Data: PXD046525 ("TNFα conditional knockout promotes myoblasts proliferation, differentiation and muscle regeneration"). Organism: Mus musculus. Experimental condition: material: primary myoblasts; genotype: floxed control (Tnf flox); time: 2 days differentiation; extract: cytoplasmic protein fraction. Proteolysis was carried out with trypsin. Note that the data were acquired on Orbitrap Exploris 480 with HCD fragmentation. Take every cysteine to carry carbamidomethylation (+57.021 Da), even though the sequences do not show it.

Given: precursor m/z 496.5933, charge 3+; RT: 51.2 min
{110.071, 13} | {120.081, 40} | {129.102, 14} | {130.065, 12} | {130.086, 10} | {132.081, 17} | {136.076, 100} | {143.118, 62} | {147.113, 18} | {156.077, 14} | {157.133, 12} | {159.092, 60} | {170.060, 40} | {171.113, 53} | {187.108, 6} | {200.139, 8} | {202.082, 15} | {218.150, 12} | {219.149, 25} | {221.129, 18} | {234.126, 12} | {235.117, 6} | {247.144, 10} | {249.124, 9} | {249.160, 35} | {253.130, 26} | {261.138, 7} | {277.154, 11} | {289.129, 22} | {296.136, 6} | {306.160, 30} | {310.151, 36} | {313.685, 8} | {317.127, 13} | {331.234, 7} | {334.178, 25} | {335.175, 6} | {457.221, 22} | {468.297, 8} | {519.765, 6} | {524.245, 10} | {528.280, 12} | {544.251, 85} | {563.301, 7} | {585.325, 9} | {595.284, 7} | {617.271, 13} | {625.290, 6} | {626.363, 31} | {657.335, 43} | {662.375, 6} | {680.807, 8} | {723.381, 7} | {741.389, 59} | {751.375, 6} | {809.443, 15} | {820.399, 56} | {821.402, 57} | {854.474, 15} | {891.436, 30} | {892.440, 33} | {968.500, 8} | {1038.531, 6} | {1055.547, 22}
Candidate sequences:
#1 WFVSNIDGTHIAK | high
Mods: none | Chemical formula: C69H102N18O19 | Precursor mass error: +0.8 ppm | Share of listed intensity explained: 31% | Cleavages seen: 8 of 12 | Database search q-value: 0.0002 | Specificity: one end was not made by the enzyme | Residues the ladder does not order: W1-V3, S4-N5, G8-T9
Annotated peaks: 147.113 is y1 +K, 218.150 is y2 +A, 331.234 is y3 +I, 468.297 is y4 +H, 626.363 is y6 +GT, 313.685 is y6++, 741.389 is y7 +D, 854.474 is y8 +I, 1055.547 is y10 +SN, 528.280 is y10++, 129.102 is y1-H2O, 130.086 is y1-NH3, 200.139 is y2-H2O, 723.381 is y7-H2O, 1038.531 is y10-NH3, 519.765 is y10-NH3++, 617.271 is b5-NH3, 306.160 is a2, 296.136 is int GTH, 334.178 is int FVS, 110.071 is imm(H), 120.081 is imm(F), 159.092 is imm(W)